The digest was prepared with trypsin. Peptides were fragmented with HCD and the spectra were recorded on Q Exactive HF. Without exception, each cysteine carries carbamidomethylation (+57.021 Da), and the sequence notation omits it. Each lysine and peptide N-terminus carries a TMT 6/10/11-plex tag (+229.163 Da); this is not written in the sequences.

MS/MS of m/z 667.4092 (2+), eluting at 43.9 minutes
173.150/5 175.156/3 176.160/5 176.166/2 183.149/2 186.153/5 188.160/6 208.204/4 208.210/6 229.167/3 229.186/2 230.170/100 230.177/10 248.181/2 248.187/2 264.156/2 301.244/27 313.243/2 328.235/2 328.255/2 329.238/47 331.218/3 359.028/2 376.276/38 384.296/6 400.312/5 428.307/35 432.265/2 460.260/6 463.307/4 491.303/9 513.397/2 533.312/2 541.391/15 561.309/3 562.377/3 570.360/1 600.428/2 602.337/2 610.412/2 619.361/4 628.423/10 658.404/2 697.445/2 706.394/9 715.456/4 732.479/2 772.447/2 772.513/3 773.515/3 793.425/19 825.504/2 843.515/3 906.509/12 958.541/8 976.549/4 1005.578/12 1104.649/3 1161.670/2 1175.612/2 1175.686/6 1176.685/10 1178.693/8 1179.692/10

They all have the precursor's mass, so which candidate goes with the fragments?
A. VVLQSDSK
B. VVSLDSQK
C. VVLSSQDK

Answer C: VVLSSQDK. b and y ion matches: 9 for A, 8 for B and 14 for C.

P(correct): 99%
Ions assigned: 230.170 = tag ion; 329.238 = b1; 376.276 = y1; 428.307 = b2; 301.244 = a1; 793.425 = y5; 541.391 = b3; 906.509 = y6; 1005.578 = y7; 628.423 = b4; 706.394 = y4; 491.303 = y2; 958.541 = b7; 400.312 = a2; 619.361 = y3; 715.456 = b5; 843.515 = b6; 513.397 = a3; 610.412 = b4-H2O; 600.428 = a4; 602.337 = y3-NH3; 697.445 = b5-H2O; 658.404 = precursor-H2O^2+; 825.504 = b6-H2O